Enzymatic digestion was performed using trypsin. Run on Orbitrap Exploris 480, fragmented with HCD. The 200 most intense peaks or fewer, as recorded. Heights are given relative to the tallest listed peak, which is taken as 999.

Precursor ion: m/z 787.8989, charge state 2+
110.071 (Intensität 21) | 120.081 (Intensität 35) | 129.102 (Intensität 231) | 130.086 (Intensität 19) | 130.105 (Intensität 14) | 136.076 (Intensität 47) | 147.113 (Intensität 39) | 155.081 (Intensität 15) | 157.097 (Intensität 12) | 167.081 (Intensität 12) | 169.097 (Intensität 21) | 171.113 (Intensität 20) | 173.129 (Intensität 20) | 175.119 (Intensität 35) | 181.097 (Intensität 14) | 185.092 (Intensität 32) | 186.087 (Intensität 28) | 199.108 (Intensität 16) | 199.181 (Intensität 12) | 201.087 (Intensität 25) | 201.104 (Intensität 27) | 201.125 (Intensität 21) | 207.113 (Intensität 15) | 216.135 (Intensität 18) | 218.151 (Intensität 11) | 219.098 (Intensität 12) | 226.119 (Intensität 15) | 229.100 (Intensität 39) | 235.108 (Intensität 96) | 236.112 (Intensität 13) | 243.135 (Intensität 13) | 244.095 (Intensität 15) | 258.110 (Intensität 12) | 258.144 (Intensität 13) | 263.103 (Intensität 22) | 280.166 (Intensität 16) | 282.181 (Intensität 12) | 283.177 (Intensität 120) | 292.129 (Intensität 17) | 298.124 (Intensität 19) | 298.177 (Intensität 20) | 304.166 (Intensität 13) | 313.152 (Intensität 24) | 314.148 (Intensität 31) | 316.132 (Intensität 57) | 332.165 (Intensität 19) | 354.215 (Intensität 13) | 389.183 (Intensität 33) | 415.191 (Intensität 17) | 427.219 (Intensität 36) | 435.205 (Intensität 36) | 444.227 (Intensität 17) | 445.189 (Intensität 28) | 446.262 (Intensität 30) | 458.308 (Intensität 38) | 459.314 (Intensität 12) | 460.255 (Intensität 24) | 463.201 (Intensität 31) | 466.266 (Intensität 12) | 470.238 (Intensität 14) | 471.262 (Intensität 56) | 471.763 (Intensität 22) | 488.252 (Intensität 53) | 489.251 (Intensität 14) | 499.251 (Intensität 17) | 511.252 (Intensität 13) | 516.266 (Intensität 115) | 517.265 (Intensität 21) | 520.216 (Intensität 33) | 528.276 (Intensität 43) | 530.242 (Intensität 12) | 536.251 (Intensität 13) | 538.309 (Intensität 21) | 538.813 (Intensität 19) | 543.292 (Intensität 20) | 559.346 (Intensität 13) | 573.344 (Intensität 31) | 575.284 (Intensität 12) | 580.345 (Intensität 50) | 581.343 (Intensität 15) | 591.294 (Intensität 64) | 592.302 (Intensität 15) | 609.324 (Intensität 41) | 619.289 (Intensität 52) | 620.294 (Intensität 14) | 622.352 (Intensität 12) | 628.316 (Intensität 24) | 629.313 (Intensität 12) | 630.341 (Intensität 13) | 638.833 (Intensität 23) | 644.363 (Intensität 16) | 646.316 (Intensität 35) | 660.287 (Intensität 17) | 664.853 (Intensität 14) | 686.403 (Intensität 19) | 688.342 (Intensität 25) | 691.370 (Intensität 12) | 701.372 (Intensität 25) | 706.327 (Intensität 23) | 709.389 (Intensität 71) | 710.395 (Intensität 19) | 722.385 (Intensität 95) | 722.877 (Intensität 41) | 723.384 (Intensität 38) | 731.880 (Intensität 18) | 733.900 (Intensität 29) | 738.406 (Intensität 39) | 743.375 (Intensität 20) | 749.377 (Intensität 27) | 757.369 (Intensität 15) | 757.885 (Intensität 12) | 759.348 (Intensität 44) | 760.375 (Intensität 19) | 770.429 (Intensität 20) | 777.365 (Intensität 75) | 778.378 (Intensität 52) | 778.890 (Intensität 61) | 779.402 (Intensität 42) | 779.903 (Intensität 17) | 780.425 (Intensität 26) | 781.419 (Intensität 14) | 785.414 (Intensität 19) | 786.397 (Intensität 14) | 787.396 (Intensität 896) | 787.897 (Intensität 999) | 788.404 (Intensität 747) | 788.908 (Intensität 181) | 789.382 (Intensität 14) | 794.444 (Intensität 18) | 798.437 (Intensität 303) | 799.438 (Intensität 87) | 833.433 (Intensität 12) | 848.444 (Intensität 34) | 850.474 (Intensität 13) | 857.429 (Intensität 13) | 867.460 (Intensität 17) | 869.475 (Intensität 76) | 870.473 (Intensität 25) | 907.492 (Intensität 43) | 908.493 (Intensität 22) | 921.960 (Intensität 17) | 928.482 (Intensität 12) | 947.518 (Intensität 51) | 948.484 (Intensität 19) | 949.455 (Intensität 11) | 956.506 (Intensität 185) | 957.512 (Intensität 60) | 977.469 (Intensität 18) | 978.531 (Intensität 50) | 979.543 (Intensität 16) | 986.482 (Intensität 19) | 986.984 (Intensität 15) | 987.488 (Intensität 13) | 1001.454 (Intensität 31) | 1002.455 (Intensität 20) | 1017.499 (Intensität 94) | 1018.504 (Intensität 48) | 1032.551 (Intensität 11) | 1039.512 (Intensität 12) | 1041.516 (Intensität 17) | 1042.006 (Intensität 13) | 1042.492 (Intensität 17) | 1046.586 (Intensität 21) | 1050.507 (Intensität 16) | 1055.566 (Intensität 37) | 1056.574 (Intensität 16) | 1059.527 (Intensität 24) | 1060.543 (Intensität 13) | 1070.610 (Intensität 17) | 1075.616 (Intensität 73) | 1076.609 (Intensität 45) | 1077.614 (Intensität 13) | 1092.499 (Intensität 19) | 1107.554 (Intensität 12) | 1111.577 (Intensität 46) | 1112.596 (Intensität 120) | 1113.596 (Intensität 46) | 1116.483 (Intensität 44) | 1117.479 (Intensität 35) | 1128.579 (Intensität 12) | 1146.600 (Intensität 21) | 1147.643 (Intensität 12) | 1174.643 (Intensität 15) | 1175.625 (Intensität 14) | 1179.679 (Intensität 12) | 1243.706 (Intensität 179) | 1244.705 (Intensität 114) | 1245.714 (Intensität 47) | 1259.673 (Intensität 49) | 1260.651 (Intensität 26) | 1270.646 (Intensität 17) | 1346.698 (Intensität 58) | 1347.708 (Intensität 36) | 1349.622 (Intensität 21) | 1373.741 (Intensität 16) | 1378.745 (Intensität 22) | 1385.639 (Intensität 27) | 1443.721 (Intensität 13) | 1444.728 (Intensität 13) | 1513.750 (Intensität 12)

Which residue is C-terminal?
Alanine, A.

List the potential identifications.
MPSFGVSAPGKPSLEA
Confidence: 0.99

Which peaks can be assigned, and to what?
* 120.081 = immonium F
* 201.087 = y2-H2O
* 201.104 = a2
* 219.098 = y2
* 226.119 = int APG
* 229.100 = b2
* 258.144 = int VSA
* 280.166 = int PSL-H2O
* 283.177 = int PGK
* 292.129 = int SFG
* 298.124 = b3-H2O
* 298.177 = int PSL
* 304.166 = int FGV
* 313.152 = int SAPG
* 316.132 = b3
* 354.215 = int APGK
* 389.183 = int PSFG
* 427.219 = int PSLE
* 435.205 = a4
* 445.189 = b4-H2O
* 463.201 = b4
* 470.238 = y10-NH3++
* 488.252 = int PSFGV
* 489.251 = int PSFGV M+1
* 516.266 = y5
* 517.265 = y5 M+1
* 520.216 = b5
* 575.284 = int PSFGVS
* 580.345 = int PGKPSL
* 581.343 = int PGKPSL M+1
* 591.294 = a6
* 592.302 = a6 M+1
* 619.289 = b6
* 620.294 = b6 M+1
* 630.341 = y13++
* 644.363 = y6
* 664.853 = y14-H2O++
* 701.372 = y7
* 706.327 = b7
* 722.385 = y15++
* 743.375 = b15++
* 759.348 = b8-H2O
* 777.365 = b8
* 778.890 = parent-H2O++
* 780.425 = y8-H2O
* 781.419 = y8-NH3
* 787.897 = parent++
* 788.404 = parent++ M+1
* 788.908 = parent++ M+2
* 798.437 = y8
* 799.438 = y8 M+1
* 869.475 = y9
* 870.473 = y9 M+1
* 956.506 = y10
* 957.512 = y10 M+1
* 1041.516 = b11-H2O
* 1042.492 = b11-NH3
* 1055.566 = y11
* 1056.574 = y11 M+1
* 1059.527 = b11
* 1112.596 = y12
* 1113.596 = y12 M+1
* 1259.673 = y13
* 1346.698 = y14
* 1347.708 = y14 M+1

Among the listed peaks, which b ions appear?
b2, b3, b4, b5, b6, b7, b8, b11 and b15.